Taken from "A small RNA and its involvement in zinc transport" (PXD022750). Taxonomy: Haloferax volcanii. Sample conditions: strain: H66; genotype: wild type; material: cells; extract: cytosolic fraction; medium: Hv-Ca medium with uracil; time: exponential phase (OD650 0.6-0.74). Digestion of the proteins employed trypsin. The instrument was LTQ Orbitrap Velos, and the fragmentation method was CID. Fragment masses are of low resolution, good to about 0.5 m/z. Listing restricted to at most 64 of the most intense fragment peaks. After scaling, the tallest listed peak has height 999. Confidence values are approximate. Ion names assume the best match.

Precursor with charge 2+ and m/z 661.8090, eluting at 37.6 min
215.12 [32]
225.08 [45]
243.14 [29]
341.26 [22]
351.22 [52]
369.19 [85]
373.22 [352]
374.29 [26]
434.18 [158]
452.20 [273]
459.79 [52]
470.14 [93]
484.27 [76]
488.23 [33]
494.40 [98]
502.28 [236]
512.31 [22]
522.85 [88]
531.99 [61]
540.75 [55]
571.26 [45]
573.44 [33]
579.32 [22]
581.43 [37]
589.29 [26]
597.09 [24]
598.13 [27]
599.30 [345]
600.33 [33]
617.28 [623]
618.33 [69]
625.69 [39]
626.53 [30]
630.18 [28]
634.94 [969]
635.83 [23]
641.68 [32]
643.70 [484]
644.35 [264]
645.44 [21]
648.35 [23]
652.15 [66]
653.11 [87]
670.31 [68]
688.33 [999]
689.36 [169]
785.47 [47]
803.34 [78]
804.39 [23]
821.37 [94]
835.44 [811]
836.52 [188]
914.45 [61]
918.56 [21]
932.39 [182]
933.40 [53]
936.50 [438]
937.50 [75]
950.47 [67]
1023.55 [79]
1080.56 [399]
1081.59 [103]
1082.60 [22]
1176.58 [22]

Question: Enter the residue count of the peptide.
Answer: It has 12 residues.

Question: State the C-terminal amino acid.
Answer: K, lysine.

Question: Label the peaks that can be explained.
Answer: 373.22 [y3], 502.28 [y4], 617.28 [y5], 688.33 [y6], 835.44 [y7], 936.50 [y8], 1023.55 [y9], 512.31 [y9 2+], 1080.56 [y10], 540.75 [y10 2+], 243.14 [b2], 488.23 [b5], 821.37 [b8], 950.47 [b9], 484.27 [y4-H2O], 599.30 [y5-H2O], 670.31 [y6-H2O], 225.08 [b2-H2O], 369.19 [b4-H2O], 470.14 [b5-H2O], 803.34 [b8-H2O], 932.39 [b9-H2O], 215.12 [a2], 653.11 [precursor-H2O 2+], 374.29 [y3 isotope], 618.33 [y5 isotope], 689.36 [y6 isotope], 804.39 [b8-H2O isotope], 836.52 [y7 isotope], 933.40 [b9-H2O isotope], 937.50 [y8 isotope], 1081.59 [y10 isotope]

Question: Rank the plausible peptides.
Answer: ELGSTFADEPEK 99%

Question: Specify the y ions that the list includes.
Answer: y3, y4, y5, y6, y7, y8, y9 and y10.

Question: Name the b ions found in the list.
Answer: b2, b5, b8 and b9.

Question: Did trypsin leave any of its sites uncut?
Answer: No, none.

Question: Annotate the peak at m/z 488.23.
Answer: The peak at m/z 488.23 is b5: the first 5 residues (ELGST), charge 1+.